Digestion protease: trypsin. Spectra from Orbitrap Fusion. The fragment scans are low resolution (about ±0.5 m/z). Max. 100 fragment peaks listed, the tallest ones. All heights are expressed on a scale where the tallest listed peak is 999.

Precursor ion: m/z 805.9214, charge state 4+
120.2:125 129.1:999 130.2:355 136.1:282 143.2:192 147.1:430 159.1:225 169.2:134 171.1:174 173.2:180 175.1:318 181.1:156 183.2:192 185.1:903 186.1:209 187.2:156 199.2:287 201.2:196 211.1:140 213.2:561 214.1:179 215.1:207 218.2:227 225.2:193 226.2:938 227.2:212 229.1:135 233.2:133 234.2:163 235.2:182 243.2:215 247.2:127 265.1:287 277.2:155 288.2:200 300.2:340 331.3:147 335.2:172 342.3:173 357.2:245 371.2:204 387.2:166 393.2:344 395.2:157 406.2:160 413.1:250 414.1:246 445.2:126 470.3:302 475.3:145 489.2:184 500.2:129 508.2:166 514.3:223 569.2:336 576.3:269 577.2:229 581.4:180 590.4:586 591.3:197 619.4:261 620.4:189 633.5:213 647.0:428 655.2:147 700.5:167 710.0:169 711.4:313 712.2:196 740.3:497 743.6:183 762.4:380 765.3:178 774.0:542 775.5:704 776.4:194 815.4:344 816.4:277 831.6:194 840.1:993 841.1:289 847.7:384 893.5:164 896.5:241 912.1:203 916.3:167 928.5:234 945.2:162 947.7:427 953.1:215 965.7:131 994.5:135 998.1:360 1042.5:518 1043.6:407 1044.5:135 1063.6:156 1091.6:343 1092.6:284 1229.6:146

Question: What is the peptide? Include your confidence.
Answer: ERVEWDINHIEGAELIPKPTFESGAALAK (prob. 99%)

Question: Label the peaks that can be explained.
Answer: [(129.1, "y1-18"), (840.1, "b14^2"), (775.5, "b13^2"), (590.4, "b9^2"), (1042.5, "b8"), (147.1, "y1"), (647.0, "b10^2"), (1043.6, "b8 iso1"), (815.4, "b6"), (1091.6, "y11"), (711.4, "b11^2"), (1092.6, "y11 iso1"), (357.2, "a3"), (896.5, "b15^2"), (928.5, "b7"), (218.2, "y2"), (159.1, "Imm-W"), (514.3, "b4"), (953.1, "b16^2"), (700.5, "b5"), (893.5, "y9"), (331.3, "y3"), (994.5, "y10"), (120.2, "Imm-F")]

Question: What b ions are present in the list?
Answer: b4, b5, b6, b7, b8, b9, b10, b11, b13, b14, b15 and b16.

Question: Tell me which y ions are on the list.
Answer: y1, y2, y3, y9, y10 and y11.